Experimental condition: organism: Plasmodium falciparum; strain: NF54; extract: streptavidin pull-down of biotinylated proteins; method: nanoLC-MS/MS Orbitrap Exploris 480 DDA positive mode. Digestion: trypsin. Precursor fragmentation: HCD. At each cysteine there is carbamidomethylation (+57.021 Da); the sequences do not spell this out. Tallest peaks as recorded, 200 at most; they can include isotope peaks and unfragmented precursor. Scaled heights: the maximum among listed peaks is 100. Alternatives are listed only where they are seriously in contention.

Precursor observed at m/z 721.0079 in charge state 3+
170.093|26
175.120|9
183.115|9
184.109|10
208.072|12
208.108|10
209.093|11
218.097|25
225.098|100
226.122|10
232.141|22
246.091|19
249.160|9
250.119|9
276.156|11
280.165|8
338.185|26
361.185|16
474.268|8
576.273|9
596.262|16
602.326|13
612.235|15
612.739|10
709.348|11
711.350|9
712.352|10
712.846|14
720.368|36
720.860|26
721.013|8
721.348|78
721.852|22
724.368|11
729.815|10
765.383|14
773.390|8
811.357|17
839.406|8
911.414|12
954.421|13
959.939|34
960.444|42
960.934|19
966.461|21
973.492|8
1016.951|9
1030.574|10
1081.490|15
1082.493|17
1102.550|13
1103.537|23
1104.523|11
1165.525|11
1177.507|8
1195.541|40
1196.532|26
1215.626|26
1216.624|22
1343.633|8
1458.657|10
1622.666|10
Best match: KNPTVYDSSSKDDYEISGR
Match probability: 99%
Modified residues: none | Error: +2.2 ppm | Share of listed intensity explained: 21% | Bonds covered: 11 of 18 | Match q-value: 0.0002 | Order not fixed by the main ion series: T4-V5, S8-K11, Y14-S17
Peaks accounted for:
| m/z | ion |
|---|---|
| 960.444 | y17^2+ iso1 |
| 959.939 | y17^2+ |
| 232.141 | y2 |
| 811.357 | y14^2+ |
| 954.421 | y8 |
| 911.414 | y16^2+ |
| 724.368 | y6 |
| 1458.657 | y13 |
| 226.122 | b2-NH3 |
| 729.815 | y13^2+ |
| 175.120 | y1 |
| 576.273 | y10-H2O^2+ |
| 1016.951 | y18^2+ |
| 721.013 | precursor^3+ |
| 1343.633 | y12 |
| 839.406 | y7 |